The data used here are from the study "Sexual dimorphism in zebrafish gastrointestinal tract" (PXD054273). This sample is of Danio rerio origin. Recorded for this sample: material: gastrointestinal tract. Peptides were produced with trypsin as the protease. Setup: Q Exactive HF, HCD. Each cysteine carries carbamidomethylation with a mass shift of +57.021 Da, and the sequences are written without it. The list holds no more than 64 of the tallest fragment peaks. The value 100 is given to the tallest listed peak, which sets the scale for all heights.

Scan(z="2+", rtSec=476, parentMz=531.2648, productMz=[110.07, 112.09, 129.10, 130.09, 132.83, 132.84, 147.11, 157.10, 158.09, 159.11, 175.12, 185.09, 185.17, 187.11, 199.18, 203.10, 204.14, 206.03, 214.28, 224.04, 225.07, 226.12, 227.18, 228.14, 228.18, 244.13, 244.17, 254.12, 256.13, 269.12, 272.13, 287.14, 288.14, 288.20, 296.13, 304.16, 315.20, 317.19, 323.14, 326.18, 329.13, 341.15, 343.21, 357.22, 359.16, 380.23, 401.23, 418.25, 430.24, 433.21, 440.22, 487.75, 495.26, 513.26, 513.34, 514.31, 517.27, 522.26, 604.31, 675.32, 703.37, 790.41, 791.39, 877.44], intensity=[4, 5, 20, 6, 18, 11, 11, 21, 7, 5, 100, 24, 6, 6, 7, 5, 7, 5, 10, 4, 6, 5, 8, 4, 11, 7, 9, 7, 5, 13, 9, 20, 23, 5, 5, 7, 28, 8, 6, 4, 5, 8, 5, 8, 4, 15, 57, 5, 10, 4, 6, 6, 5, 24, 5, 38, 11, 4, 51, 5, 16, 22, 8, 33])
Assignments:
mz,ion
175.12,y1 +R
343.21,y3 +PA
517.27,y5 +SS
604.31,y6 +S
703.37,y7 +V
790.41,y8 +S
877.44,y9 +S
487.75,y10²⁺ +P
185.09,b2 +SP
272.13,b3 +S
359.16,b4 +S
158.09,y1-NH3
254.12,b3-H2O
341.15,b4-H2O
440.22,b5-H2O
157.10,a2
244.13,a3
522.26,prec-H2O²⁺
159.11,int SV-CO
187.11,int SV
256.13,int SPA
112.09,R-NH3 immonium
Potential peptides: {"SPSSVSSSPAR": "firm"}
Elemental formula: C42H72N14O18 | Monoisotopic mass: 1060.5149 Da | Precursor error: +0.1 ppm | Cleavages seen: 8 of 10 | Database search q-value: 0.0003 | Protein: Bri3-binding protein (bri3bp, A2CEA9) | Taxon: Danio rerio | Order taken from the database: P9-A10